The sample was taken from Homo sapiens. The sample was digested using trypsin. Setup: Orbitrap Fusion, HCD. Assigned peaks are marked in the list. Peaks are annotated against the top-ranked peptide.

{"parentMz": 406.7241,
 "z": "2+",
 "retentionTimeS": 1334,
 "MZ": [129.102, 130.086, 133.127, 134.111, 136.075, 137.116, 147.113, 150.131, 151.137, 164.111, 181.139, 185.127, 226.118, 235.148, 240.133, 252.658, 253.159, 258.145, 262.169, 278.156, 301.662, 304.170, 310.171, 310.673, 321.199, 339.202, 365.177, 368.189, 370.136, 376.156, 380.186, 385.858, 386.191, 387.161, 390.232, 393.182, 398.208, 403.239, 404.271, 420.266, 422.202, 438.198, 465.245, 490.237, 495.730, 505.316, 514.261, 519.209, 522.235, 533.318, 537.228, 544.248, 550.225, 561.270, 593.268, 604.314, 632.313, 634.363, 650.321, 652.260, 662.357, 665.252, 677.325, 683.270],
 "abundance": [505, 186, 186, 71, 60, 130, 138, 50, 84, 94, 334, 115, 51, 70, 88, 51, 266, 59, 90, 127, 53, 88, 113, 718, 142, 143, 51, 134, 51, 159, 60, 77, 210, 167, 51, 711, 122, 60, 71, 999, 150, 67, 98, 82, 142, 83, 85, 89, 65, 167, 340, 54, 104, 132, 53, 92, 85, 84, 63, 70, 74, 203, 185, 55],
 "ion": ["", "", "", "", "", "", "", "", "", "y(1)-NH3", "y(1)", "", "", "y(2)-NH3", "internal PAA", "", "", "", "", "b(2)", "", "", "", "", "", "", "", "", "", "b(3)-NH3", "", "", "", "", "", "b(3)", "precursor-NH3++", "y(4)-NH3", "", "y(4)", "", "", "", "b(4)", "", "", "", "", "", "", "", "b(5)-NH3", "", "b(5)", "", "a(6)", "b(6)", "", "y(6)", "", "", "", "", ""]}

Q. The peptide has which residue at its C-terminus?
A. R, that is, arginine.

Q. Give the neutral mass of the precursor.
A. In daltons, 811.434, from (m/z − 1.00728) × 2.

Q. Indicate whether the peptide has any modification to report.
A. Yes, report a heavy SILAC label on R1 and a heavy SILAC label on R7.

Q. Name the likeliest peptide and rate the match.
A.
1) R[Label:13C(6)]DDPAAR[Label:13C(6)] | 0.99

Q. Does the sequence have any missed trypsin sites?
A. It has none.

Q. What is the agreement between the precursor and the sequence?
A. Using the theoretical m/z of 406.7242, one obtains an error of -0.3 ppm.

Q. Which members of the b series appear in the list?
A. b2, b3, b4, b5 and b6.

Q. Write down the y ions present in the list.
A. y1, y4 and y6.